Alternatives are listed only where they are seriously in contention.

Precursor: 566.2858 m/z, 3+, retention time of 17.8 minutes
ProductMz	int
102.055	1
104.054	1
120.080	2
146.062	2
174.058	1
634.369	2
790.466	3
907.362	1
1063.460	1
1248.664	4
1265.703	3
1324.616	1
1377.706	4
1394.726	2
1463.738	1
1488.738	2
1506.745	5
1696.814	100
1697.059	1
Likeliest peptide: [+42.0106]-MEEGFRDRAAFIRG (0.90)
Modifications: acetylation on the N-terminus | Precursor mass error: +12.0 ppm | Intensity explained: 94% | Source protein: Synaptic vesicle glycoprotein 2A (SV2A, Q7L0J3) | Position in protein: 1-14 | Protein's organism: Homo sapiens
Ion assignments:
1696.81  precursor
1506.75  y13-17
1248.66  y11-17
1377.71  y12-17
790.47  y7
1394.73  y12
634.37  y6
146.06  a1
120.08  imm. F
1063.46  b8
104.05  imm. M
102.06  imm. E
907.36  b7
174.06  b1

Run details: Species: Homo sapiens. Data were acquired on peptides that had not been treated with a protease. Tandem mass spectra were obtained on TripleTOF 5600.